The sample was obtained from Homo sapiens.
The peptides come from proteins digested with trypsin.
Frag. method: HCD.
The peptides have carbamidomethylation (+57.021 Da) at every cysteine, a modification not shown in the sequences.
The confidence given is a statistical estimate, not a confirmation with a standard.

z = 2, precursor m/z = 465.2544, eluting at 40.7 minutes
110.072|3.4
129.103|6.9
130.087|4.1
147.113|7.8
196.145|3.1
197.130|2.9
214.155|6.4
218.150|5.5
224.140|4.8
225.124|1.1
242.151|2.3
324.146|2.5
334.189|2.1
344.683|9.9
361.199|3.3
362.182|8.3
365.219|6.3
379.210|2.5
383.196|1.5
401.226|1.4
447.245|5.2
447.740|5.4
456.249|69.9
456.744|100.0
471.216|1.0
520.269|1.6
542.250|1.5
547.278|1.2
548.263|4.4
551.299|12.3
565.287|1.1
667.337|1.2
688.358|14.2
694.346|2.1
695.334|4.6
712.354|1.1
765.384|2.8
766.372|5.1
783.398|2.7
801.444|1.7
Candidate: QLHWFAK (confidence 99%)
Precursor error: +2.5 ppm
Protein: Volume-regulated anion channel subunit LRRC8B (LRRC8B, Q6P9F7)
Location: 113-119
Taxon: Homo sapiens
Neutral mass: 928.494 Da
Order not shown by the fragments: none
Labelled peaks:
110.072|3.4 immonium H
129.103|6.9 y1-H2O+
130.087|4.1 y1-NH3+
147.113|7.8 y1+
196.145|3.1 none
197.130|2.9 none
214.155|6.4 a2+
218.150|5.5 y2+
224.140|4.8 b2-H2O+
225.124|1.1 b2-NH3+
242.151|2.3 b2+
324.146|2.5 internal HW
334.189|2.1 none
344.683|9.9 y5++
361.199|3.3 b3-H2O+
362.182|8.3 b3-NH3+
365.219|6.3 y3+
379.210|2.5 b3+
383.196|1.5 b6-H2O++
401.226|1.4 y6++
447.245|5.2 none
447.740|5.4 none
456.249|69.9 parent-H2O++
456.744|100.0 parent-NH3++
471.216|1.0 internal HWF
520.269|1.6 none
542.250|1.5 internal HWFA
547.278|1.2 b4-H2O+
548.263|4.4 b4-NH3+
551.299|12.3 y4+
565.287|1.1 b4+
667.337|1.2 none
688.358|14.2 y5+
694.346|2.1 b5-H2O+
695.334|4.6 b5-NH3+
712.354|1.1 b5+
765.384|2.8 b6-H2O+
766.372|5.1 b6-NH3+
783.398|2.7 b6+
801.444|1.7 y6+